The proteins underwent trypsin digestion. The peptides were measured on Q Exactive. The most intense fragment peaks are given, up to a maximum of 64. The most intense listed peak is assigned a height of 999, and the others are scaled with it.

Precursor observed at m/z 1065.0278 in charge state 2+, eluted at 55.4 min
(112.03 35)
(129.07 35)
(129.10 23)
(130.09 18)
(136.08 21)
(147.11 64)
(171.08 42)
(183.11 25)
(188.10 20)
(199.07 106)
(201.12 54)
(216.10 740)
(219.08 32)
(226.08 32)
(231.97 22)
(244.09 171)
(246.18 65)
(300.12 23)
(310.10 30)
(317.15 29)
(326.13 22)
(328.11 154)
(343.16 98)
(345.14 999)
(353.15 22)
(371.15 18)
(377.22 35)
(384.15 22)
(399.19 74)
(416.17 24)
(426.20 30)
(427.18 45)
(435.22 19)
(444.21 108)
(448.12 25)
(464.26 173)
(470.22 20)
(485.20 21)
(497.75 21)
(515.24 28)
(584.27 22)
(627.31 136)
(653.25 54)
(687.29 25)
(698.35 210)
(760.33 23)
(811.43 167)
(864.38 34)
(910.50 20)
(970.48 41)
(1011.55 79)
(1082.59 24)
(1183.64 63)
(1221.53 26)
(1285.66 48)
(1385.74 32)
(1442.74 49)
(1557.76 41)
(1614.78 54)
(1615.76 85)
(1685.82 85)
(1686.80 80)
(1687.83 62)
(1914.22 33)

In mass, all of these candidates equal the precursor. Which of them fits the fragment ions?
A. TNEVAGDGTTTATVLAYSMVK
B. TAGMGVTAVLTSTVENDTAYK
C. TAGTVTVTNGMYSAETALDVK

Option A: TNEVAGDGTTTATVLAYSMVK.

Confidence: high
Identified fragments:
129.07: int(AG)
129.10: y1-H2O
130.09: y1-NH3
136.08: imm Y
147.11: y1
183.11: int(TV-H2O)
188.10: a2
199.07: b2-NH3
201.12: int(TV)
216.10: b2
219.08: int(SM)
226.08: int(NE-H2O)
244.09: int(NE)
246.18: y2
317.15: a3
328.11: b3-NH3
343.16: int(NEV)
345.14: b3
377.22: y3
426.20: b4-H2O
427.18: b4-NH3
435.22: int(LAYS)
444.21: b4
464.26: y4
515.24: b5
627.31: y5
687.29: b7
698.35: y6
811.43: y7
910.50: y8
1011.55: y9
1082.59: y10
1183.64: y11
1385.74: y13
1442.74: y14
1557.76: y15
1614.78: y16
1685.82: y17